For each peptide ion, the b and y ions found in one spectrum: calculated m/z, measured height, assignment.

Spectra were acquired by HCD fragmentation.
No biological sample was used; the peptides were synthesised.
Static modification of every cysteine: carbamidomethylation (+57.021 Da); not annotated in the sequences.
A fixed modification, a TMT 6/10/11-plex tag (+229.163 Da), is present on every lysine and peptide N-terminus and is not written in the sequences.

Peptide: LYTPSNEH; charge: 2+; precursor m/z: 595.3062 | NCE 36
• 156.0768 : 10000 [y1]
• 285.1194 : 800 [y2]
• 343.2543 : 2100 [b1]
• 399.1623 : 600 [y3]
• 506.3176 : 3899 [b2]
• 583.2471 : 1600 [y5]
• 607.3653 : 7998 [b3]
• 791.4501 : 2300 [b5]
• 905.4930 : 3501 [b6]
• 1034.5356 : 3701 [b7]

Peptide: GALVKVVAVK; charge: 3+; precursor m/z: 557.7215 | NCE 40
• 287.1917 : 1700 [b1]
• 358.2288 : 4099 [b2]
• 376.2757 : 10000 [y1]
• 464.3232 : 8101 [b5^2+]
• 471.3128 : 5801 [b3]
• 475.3441 : 3701 [y2]
• 513.8574 : 6499 [b6^2+]
• 546.3813 : 7402 [y3]
• 551.3916 : 2600 [y6^2+]
• 563.3916 : 6802 [b7^2+]
• 570.3813 : 4900 [b4]
• 598.9102 : 5801 [b8^2+]
• 600.9258 : 1600 [y7^2+]
• 645.4497 : 6899 [y4]
• 648.4444 : 2300 [b9^2+]
• 657.4679 : 1899 [y8^2+]
• 692.9865 : 500 [y9^2+]
• 744.5181 : 4199 [y5]
• 927.6392 : 900 [b5]
• 1026.7075 : 800 [b6]
• 1101.7760 : 700 [y6]
• 1125.7760 : 600 [b7]
• 1196.8131 : 600 [b8]
• 1200.8444 : 200 [y7]

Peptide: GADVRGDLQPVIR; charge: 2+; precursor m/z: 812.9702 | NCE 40
• 175.1190 : 10000 [y1]
• 288.2030 : 900 [y2]
• 358.2288 : 1500 [b2]
• 450.7405 : 1500 [b7^2+]
• 473.2557 : 4800 [b3]
• 484.3242 : 1100 [y4]
• 571.3118 : 900 [b9^2+]
• 572.3242 : 1200 [b4]
• 576.8460 : 6001 [y10^2+]
• 619.8382 : 2400 [b10^2+]
• 669.3724 : 1899 [b11^2+]
• 725.4669 : 3000 [y6]
• 725.9144 : 800 [b12^2+]
• 897.5153 : 1700 [y8]
• 900.4736 : 1899 [b7]
• 1141.6163 : 1000 [b9]

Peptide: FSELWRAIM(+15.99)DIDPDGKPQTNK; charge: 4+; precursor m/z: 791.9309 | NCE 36
• 376.2757 : 975 [y1]
• 377.2386 : 244 [b1]
• 408.7425 : 488 [y5^2+]
• 490.3187 : 488 [y2]
• 524.7925 : 488 [b6^2+]
• 587.3714 : 244 [y6^2+]
• 591.3663 : 488 [y3]
• 593.3132 : 732 [b3]
• 615.8821 : 6831 [y7^2+]
• 706.3973 : 732 [b4]
• 719.4249 : 244 [y4]
• 721.9220 : 10000 [y9^2+]
• 747.8843 : 1464 [b10^2+]
• 779.4355 : 732 [y10^2+]
• 783.7486 : 975 [b16^3+]
• 804.4263 : 244 [b11^2+]
• 816.4777 : 3416 [y5]
• 835.9775 : 1219 [y11^2+]
• 861.9398 : 4878 [b12^2+]
• 892.4766 : 244 [b5]
• 893.4910 : 488 [y12^2+]
• 930.4826 : 488 [b20^3+]
• 967.9796 : 1219 [b14^2+]
• 1286.7015 : 488 [y18^2+]

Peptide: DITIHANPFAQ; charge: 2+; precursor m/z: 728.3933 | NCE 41
• 147.0764 : 1200 [y1]
• 218.1135 : 1100 [y2]
• 345.1971 : 2400 [b1]
• 365.1819 : 200 [y3]
• 405.2396 : 5498 [b5^2+]
• 440.7581 : 1801 [b6^2+]
• 458.2812 : 2300 [b2]
• 462.2347 : 500 [y4]
• 497.7796 : 2300 [b7^2+]
• 546.3060 : 600 [b8^2+]
• 559.3289 : 8999 [b3]
• 672.4130 : 10000 [b4]
• 809.4719 : 1200 [b5]
• 880.5090 : 300 [b6]
• 994.5519 : 200 [b7]

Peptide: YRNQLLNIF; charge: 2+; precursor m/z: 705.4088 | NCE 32
• 166.0863 : 200 [y1]
• 279.1703 : 500 [y2]
• 396.2217 : 300 [b4^2+]
• 452.7637 : 900 [b5^2+]
• 509.2956 : 1600 [y8^2+]
• 549.3347 : 200 [b2]
• 566.3273 : 10000 [b7^2+]
• 622.8693 : 3601 [b8^2+]
• 791.4362 : 200 [b4]
• 904.5202 : 400 [b5]
• 1017.6043 : 600 [b6]
• 1131.6472 : 1100 [b7]